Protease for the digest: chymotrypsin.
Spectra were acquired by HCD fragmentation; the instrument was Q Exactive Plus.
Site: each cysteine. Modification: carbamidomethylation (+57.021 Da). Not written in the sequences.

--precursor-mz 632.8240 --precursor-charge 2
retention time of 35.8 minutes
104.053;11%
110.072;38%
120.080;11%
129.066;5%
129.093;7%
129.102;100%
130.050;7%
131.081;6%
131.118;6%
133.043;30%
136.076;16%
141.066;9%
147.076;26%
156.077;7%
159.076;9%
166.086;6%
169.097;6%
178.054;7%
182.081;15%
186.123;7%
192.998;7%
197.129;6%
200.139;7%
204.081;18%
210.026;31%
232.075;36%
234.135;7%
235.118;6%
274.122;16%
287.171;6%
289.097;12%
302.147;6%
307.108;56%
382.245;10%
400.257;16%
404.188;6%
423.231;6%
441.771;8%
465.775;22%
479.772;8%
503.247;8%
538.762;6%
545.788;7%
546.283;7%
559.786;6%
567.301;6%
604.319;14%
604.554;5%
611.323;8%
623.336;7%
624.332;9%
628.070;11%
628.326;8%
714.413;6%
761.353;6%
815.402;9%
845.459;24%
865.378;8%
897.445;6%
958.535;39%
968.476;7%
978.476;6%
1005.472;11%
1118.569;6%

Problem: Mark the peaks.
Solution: Imm-M = 104.053; y2-H2O = 129.066; a2 = 131.081; Imm-C(cam) = 133.043; b2-H2O = 141.066; y2 = 147.076; b2 = 159.076; b3 = 287.171; y3-H2O = 289.097; y3 = 307.108; b4-H2O = 382.245; b4 = 400.257; b8(2+) = 423.231; b9(2+) = 479.772; b10(2+) = 559.786; y11(2+) = 604.319; b7 = 714.413; b8 = 845.459; y8 = 865.378; b9 = 958.535; y9 = 978.476; b10 = 1118.569

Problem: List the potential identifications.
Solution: GTKIKDAMICAG (0.99)

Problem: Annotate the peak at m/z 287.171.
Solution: For m/z 287.171, the assignment is b3: the first 3 residues (GTK), charge 1+.

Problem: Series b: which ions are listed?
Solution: b2, b3, b4, b7, b8, b9 and b10.

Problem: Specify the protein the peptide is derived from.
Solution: Chymotrypsinogen A (P00766, Bos taurus), residues 173 to 184.

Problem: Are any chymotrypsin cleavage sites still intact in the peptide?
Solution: No missed cleavages.